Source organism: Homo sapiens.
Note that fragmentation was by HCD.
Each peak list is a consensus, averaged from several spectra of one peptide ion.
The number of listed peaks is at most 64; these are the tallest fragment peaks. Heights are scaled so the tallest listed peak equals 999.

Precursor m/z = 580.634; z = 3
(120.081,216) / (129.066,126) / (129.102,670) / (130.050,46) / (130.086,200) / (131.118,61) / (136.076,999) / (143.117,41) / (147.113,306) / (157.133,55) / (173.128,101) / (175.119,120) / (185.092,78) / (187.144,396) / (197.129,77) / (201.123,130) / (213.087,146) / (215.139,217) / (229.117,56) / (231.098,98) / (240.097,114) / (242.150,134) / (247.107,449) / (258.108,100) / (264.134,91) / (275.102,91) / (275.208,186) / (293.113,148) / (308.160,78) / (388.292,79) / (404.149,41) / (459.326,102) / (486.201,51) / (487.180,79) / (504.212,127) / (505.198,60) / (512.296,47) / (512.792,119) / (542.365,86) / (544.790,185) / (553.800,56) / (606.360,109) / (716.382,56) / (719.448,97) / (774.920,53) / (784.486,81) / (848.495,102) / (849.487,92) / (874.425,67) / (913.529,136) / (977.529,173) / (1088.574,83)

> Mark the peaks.
147.113 = y(1), 275.208 = y(2), 388.292 = y(3), 459.326 = y(4), 606.360 = y(5), 719.448 = y(6), 848.495 = y(7), 977.529 = y(8), 129.102 = y(1)-H2O, 130.086 = y(1)-NH3, 542.365 = y(5)-CH4SO, 784.486 = y(7)-CH4SO, 913.529 = y(8)-CH4SO, 1088.574 = y(9)-NH3, 544.790 = y(9)-NH3(2+), 716.382 = y(12)-NH3(2+), 275.102 = b(2)-NH3, 404.149 = b(3)-NH3, 504.212 = b(4)-H2O, 505.198 = b(4)-NH3, 264.134 = a(2), 187.144 = TL-CO internal, 197.129 = TL-H2O internal, 213.087 = ET-H2O internal, 215.139 = TL internal, 231.098 = ET internal, 240.097 = QE-H2O internal, 242.150 = LQ internal, 258.108 = QE internal, 293.113 = YE internal, 136.076 = imm Y, 849.487 = y(7) iso1

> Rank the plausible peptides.
QYETLQEELM[Oxidation]ALKK
Reliability: 0.99

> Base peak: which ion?
The peak at m/z 136.076 is the ion imm Y, which here means the immonium ion of tyrosine.

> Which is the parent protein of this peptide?
Keratin, type I cytoskeletal 9 (KRT9, P35527), residues 277 to 290.